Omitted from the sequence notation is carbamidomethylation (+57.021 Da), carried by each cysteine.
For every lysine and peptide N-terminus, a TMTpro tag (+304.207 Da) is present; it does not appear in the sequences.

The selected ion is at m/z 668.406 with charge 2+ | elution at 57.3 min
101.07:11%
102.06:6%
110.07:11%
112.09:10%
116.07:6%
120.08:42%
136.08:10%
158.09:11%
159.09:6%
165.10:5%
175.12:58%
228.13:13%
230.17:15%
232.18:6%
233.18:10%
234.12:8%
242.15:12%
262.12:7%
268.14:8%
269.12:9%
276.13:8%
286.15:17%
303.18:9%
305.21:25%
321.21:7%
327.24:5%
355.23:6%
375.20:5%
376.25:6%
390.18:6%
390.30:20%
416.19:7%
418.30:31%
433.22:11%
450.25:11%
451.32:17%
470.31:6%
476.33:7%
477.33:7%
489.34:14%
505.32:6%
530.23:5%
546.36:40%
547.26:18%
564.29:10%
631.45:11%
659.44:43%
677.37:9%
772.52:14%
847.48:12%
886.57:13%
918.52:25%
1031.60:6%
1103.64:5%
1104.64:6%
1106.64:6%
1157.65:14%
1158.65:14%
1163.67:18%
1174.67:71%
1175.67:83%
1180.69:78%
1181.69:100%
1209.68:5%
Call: LAGIINFQR
Reliability: high
PTMs: only the fixed ones | Formula: C55[13C]7H103N15[15N]2O15 | Explained intensity: 45% | Bond coverage: 8 of 8 | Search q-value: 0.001 | Taxon: Homo sapiens | Observed mass: 1334.797 Da
Assigned peaks:
101.07: imm. Q
112.09: imm. R-NH3
120.08: imm. F
158.09: y1-NH3+
175.12: y1+
242.15: internal AGI
286.15: y2-NH3+
303.18: y2+
305.21: cleaved tag
355.23: internal AGII
375.20: internal INF
390.18: internal NFQ
390.30: a1+
418.30: b1+
433.22: y3-NH3+
450.25: y3+
489.34: b2+
546.36: b3+
547.26: y4-NH3+
564.29: y4+
631.45: a4+
659.44: b4+
677.37: y5+
772.52: b5+
847.48: y7+
886.57: b6+
918.52: y8+

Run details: The sample was prepared from Homo sapiens. Experimental condition: strain: HEK293; material: cells; fraction: 2. Proteins were proteolysed with trypsin. Which instrument and fragmentation? Q Exactive and HCD.